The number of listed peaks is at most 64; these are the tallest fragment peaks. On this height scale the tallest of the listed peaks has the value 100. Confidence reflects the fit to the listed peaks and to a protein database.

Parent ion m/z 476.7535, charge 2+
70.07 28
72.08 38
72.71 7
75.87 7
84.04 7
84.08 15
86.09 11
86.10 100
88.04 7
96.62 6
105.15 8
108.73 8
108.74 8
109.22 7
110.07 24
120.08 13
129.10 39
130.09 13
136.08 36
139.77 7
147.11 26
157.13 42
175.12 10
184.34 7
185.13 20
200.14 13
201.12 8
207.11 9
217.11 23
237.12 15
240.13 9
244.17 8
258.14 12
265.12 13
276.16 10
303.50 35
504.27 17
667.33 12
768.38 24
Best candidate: ALTYVEEK
Match confidence: uncertain
Close rivals: ALYETVEK, outside chance
Labelled peaks under the best match:
147.11	y1
276.16	y2
504.27	y4
667.33	y5
768.38	y6
185.13	b2
129.10	y1-H2O
130.09	y1-NH3
258.14	y2-H2O
157.13	a2
237.12	int. TY-CO
265.12	int. TY
72.08	immonium V
84.04	immonium E-H2O
84.08	immonium K-NH3
86.10	immonium L/I
136.08	immonium Y

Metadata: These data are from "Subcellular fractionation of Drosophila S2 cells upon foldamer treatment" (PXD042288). The sample was sourced from Drosophila melanogaster. Digested with trypsin. MS/MS on Q Exactive HF, fragmentation by HCD.